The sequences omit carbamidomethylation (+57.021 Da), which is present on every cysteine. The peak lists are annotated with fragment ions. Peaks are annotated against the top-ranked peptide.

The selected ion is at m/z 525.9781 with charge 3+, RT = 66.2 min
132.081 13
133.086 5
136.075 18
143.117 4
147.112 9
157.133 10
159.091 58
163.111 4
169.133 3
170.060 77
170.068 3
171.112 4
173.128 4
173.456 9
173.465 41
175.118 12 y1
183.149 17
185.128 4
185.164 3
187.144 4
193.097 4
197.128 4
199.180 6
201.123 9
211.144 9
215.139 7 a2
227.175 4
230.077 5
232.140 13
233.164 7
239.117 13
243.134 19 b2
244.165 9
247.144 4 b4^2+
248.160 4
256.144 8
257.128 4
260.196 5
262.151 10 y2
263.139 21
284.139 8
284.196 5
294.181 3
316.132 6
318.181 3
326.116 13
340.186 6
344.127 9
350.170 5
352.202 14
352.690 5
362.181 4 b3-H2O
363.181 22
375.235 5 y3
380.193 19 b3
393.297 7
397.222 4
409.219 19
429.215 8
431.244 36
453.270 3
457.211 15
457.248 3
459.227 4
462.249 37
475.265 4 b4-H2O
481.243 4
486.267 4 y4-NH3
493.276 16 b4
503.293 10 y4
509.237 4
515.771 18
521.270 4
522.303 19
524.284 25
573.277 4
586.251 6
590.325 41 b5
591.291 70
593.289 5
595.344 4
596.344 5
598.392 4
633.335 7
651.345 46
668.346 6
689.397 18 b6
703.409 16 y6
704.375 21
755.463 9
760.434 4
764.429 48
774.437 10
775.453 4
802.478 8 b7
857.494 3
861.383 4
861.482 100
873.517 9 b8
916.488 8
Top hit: ELHIPVIALSQLSR [firm]
Bond coverage: 11 of 13 | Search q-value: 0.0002 | Neutral mass: 1574.912 Da

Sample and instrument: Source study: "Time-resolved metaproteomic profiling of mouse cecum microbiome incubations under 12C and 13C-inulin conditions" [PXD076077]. Protease: trypsin. Acquisition details: instrument Orbitrap Fusion, fragmentation HCD.